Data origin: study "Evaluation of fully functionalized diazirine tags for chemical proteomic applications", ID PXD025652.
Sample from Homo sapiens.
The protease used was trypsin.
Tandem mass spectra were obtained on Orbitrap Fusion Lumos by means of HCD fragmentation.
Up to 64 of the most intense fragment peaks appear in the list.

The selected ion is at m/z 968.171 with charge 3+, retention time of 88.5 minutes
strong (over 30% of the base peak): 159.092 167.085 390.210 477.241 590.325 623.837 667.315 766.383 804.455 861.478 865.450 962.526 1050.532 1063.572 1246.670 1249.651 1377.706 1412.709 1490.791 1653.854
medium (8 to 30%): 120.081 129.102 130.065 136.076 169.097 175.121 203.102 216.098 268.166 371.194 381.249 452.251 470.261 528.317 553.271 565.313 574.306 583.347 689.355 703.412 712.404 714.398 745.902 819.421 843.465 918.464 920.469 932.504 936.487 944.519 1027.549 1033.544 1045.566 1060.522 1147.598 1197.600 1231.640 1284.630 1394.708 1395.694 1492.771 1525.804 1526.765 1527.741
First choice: KFSLDDLLTNVMLYWTTGTIISSQR, secure, 99%
Modified residues: none; Explained intensity: 62%; Source protein: Epoxide hydrolase 1 (EPHX1, P07099); Position in protein: 348-372; Taxon: Homo sapiens; Observed mass: 2901.491 Da; Residues the ladder does not order: K1-L7, T9-N10, S23-Q24
Identified fragments: 175.121 y1; 390.210 y3; 477.241 y4; 590.325 y5; 703.412 y6; 804.455 y7; 861.478 y8; 962.526 y9; 1063.572 y10; 1249.651 y11; 1412.709 y12; 1525.804 y13; 819.421 b7; 932.504 b8; 1147.598 b10; 574.306 b10++; 1246.670 b11; 623.837 b11++; 1377.706 b12; 689.355 b12++; 1490.791 b13; 745.902 b13++; 1653.854 b14; 920.469 b15++; 843.465 y8-H2O; 944.519 y9-H2O; 1045.566 y10-H2O; 1231.640 y11-H2O; 1394.708 y12-H2O; 1395.694 y12-NH3; 203.102 int. TT; 216.098 int. TN; 120.081 immonium F; 136.076 immonium Y; 159.092 immonium W